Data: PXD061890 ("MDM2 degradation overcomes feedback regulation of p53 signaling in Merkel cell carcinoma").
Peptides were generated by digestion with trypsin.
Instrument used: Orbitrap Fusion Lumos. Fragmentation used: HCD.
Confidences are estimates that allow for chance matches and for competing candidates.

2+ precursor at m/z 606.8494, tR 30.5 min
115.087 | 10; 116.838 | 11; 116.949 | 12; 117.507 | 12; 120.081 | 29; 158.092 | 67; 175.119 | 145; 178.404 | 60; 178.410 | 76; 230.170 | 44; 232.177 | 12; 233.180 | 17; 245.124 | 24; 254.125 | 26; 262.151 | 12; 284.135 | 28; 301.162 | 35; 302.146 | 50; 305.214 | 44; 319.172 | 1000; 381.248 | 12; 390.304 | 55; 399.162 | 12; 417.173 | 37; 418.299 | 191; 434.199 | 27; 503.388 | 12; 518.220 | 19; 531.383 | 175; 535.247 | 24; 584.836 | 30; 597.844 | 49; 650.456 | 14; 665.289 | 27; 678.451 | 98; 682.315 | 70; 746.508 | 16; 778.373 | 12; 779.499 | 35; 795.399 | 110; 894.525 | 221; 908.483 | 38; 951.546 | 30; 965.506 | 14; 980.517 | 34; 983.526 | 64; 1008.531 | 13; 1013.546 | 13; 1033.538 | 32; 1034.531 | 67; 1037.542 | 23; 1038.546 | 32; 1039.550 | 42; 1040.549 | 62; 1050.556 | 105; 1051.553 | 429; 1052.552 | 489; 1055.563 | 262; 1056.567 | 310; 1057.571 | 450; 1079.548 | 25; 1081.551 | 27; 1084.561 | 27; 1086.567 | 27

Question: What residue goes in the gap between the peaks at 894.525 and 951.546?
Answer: The residue mass of glycine (G) is 57.021, which matches the gap of 57.021.

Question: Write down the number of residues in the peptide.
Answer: Residue count: 8.

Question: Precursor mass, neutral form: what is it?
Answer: 1211.684 Da. Working: subtract the proton mass 1.00728 from the m/z, then multiply by 2.

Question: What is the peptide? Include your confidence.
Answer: (tmtpro)-LIFTDGSR
Probability correct: 99%

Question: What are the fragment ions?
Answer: 120.081 = imm F | 158.092 = y1-NH3 | 175.119 = y1 | 245.124 = y2-NH3 | 262.151 = y2 | 301.162 = y3-H2O | 302.146 = y3-NH3 | 305.214 = tag ion | 319.172 = y3 | 390.304 = a1 | 417.173 = y4-NH3 | 418.299 = b1 | 434.199 = y4 | 503.388 = a2 | 518.220 = y5-NH3 | 531.383 = b2 | 535.247 = y5 | 597.844 = precursor-H2O^2+ | 650.456 = a3 | 665.289 = y6-NH3 | 678.451 = b3 | 682.315 = y6 | 778.373 = y7-NH3 | 779.499 = b4 | 795.399 = y7 | 894.525 = b5 | 951.546 = b6

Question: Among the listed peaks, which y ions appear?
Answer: y1, y2, y3, y4, y5, y6 and y7.